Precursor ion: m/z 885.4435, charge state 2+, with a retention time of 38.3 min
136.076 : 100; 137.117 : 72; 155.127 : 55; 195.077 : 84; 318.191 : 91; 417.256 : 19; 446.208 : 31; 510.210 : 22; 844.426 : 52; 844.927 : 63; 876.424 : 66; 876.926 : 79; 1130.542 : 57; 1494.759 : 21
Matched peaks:
155.127  y1
318.191  y2
417.256  y3
844.426  y6
1130.542  y9
1494.759  y12
137.117  y1-H2O
510.210  b4-NH3
876.424  p-H2O^2+
876.926  p-NH3^2+
136.076  Imm-Y
Best match: QM(ox)K(+8)DISQAYYTVYK(+8)
Estimated probability: 90%
Modifications: oxidation on M2, a heavy SILAC label on K3 and a heavy SILAC label on K14; Formula: C67[13C]12H120N14[15N]4O25S; Theoretical neutral mass: 1768.8677 Da; Mass error: +2.7 ppm; Share of listed intensity explained: 78%; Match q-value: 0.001; Observed mass: 1768.872 Da; Residues the ladder does not order: Q1-M2, K3-I5, S6-A8, Y9-T11

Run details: Recorded for this sample: organism: Homo sapiens; hepatitis C virus; strain: Huh7.5; material: cell lysate streptavidin pull-down; extract: biotinylated proteins, streptavidin enrichment, in-gel trypsin digest. Proteins were cut into peptides with trypsin. The fragmentation method was HCD, and the measurements were made on Q Exactive.